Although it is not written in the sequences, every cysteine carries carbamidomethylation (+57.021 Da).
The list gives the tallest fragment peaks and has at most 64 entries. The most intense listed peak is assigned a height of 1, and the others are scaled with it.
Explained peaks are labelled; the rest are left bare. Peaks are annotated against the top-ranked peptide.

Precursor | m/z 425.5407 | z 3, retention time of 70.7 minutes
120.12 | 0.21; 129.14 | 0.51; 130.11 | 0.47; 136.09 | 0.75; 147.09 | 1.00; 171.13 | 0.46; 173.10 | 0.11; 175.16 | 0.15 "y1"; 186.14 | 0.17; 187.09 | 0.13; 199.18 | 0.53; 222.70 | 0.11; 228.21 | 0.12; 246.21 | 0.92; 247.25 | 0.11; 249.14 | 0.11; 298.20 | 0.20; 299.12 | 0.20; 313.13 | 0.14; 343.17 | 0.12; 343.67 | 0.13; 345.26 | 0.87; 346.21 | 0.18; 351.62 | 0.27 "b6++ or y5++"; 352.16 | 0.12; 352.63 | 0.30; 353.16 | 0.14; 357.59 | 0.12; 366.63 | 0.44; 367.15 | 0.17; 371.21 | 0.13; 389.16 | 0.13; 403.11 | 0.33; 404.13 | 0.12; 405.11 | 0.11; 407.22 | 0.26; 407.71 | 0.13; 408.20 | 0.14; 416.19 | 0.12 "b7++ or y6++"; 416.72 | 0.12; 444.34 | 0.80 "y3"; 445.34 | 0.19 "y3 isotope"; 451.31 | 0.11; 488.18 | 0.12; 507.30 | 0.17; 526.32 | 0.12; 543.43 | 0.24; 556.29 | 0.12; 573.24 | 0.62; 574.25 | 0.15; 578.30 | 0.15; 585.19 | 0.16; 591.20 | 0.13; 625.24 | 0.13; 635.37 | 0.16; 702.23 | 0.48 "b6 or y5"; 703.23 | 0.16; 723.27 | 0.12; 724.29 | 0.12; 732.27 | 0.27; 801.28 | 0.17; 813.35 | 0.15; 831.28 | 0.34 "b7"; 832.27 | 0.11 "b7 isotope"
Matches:
1) EEADQEERIR [unlikely, 25%]
2) QALMEEQVNGR [unlikely, 10%]
Different peptides fit this precursor.

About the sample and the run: The material is from Homo sapiens. Protein digestion was performed with trypsin. Mass spectrometer Orbitrap Fusion Lumos, fragmentation HCD. MS2 resolution: low (0.5 m/z tolerance).